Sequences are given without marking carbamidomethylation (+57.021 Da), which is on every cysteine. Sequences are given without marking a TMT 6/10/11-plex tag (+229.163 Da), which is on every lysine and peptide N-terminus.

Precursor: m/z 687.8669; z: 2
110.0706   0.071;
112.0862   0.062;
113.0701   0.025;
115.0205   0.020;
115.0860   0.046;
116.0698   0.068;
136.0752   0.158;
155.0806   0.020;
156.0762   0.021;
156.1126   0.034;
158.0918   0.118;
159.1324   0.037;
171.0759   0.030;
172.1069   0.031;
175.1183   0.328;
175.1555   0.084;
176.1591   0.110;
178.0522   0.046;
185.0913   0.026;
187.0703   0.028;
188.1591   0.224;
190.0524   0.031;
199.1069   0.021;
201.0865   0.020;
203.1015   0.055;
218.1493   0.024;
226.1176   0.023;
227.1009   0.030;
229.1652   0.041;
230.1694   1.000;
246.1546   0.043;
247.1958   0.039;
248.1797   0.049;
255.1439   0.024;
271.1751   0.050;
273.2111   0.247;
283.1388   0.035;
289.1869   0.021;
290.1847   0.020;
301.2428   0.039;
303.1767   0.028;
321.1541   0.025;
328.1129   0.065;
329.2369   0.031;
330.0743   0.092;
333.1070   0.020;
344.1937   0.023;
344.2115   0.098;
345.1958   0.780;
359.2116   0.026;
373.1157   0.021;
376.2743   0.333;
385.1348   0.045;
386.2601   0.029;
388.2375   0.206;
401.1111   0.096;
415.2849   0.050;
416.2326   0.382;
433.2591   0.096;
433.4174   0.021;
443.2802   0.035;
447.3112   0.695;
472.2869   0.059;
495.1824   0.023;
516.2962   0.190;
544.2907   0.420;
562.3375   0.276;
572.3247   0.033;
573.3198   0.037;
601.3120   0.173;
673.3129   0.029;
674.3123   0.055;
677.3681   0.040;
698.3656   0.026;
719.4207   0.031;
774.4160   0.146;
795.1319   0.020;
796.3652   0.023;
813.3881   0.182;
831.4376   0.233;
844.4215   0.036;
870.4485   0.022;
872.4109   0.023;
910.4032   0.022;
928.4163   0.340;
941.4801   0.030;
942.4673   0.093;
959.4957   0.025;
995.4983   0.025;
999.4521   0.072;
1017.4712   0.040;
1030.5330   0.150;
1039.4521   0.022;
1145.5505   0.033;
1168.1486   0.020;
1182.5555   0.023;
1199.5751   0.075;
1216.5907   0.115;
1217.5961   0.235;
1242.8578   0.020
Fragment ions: 155.08 internal GP; 187.07 internal DA; 230.17 intact tag; 283.14 internal QGP; 328.11 internal PDD; 345.20 b1; 376.27 y1; 385.13 internal GPDD; 388.24 a2; 416.23 b2; 447.31 y2; 516.30 a3; 544.29 b3; 562.34 y3; 573.32 a4; 601.31 b4; 677.37 y4; 698.37 b5; 774.42 y5; 796.37 b6-NH3; 813.39 b6; 831.44 y6; 910.40 b7-H2O; 928.42 b7; 941.48 y7-H2O; 942.47 y7-NH3; 959.50 y7; 999.45 b8; 1030.53 y8
Top hit: DAQGPDDAK [99%]
Modifications: only the fixed ones | Error: -0.0 ppm | Intensity explained: 61% | Protein match: Sister chromatid cohesion protein PDS5 homolog B (PDS5B, Q9NTI5) | Protein positions: 1052-1060 | Organism: Homo sapiens | Order not shown by the fragments: none

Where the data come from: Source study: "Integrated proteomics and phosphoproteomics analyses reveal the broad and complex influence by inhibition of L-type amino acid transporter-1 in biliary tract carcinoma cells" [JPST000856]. Source species: Homo sapiens. The sample: strain: KKU-213; material: biliary tract cancer cells; extract: whole proteome. The sample was digested using trypsin. Instrument | Q Exactive.